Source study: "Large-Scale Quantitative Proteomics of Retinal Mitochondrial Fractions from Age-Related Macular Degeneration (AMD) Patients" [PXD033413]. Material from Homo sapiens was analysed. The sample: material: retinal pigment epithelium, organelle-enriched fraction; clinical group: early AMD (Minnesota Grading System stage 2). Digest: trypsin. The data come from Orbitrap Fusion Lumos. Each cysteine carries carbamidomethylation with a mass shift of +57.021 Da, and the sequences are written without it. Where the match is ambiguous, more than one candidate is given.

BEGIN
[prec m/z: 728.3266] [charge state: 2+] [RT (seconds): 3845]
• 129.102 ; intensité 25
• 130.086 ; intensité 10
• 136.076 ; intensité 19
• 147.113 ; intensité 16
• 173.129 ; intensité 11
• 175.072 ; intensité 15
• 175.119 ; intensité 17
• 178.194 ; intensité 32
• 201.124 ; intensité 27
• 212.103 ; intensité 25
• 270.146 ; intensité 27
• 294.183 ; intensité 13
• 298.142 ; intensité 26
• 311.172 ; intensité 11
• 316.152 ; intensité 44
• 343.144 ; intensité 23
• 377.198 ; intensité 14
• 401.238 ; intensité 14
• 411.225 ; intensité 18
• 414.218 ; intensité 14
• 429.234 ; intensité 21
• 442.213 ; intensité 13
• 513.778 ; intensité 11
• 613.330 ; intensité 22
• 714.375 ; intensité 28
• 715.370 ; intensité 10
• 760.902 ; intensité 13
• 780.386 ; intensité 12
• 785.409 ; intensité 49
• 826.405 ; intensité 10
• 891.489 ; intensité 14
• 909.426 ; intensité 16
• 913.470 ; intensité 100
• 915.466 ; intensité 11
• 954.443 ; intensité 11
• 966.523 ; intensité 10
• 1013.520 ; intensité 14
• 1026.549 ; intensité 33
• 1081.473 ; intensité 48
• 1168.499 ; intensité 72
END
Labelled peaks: 147.11: y1 | 294.18: y2 | 780.39: y6 | 909.43: y7 | 1081.47: y9 | 1168.50: y10 | 175.07: b2 | 129.10: y1-H2O | 130.09: y1-NH3 | 270.15: b3-H2O
Leading candidate: SSLSGDEEDELFK [0.99]
PTMs: none
Formula: C61H94N14O27
Calculated monoisotopic mass: 1454.6413 Da
Cleavages seen: 7 of 12
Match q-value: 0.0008
Protein's organism: Homo sapiens
Order not fixed by the main ion series: G5-D6, E8-L11